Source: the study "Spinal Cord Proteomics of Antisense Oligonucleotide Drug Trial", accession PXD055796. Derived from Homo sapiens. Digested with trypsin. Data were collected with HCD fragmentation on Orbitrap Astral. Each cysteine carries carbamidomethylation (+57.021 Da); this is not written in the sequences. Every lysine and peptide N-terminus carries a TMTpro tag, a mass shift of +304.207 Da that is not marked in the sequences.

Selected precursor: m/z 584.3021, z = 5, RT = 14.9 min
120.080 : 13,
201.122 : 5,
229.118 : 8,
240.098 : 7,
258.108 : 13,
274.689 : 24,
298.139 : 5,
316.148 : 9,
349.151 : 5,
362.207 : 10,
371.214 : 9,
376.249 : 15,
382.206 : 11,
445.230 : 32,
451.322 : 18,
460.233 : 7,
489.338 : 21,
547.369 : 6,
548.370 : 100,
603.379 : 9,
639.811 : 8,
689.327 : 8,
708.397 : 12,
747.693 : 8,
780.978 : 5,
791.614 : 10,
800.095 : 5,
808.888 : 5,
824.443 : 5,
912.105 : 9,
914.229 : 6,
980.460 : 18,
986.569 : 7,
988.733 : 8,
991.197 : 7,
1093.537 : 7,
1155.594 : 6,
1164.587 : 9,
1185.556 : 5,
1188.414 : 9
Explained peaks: 451.322 is y1 +K; 548.370 is y2 +P; 274.689 is y2++; 708.397 is y3 +C; 376.249 is b1 +A; 489.338 is b2 +L; 603.379 is b3 +N; 980.460 is b6 +CCG; 1093.537 is b7 +L; 1164.587 is b8 +A; 201.122 is internal IS; 229.118 is internal VE; 240.098 is internal EQ-H2O; 258.108 is internal EQ; 298.139 is internal ISD-H2O; 316.148 is internal ISD; 120.080 is imm F
Ranking:
1. ALNCCGLAGGVEQFISDICPK (90%)
Modified residues: only the fixed ones; Formula: C113[13C]14H207N29[15N]4O38S3; Mass error: -1.8 ppm; Explained intensity: 60%; Species: Homo sapiens; Termini: one end was not made by the enzyme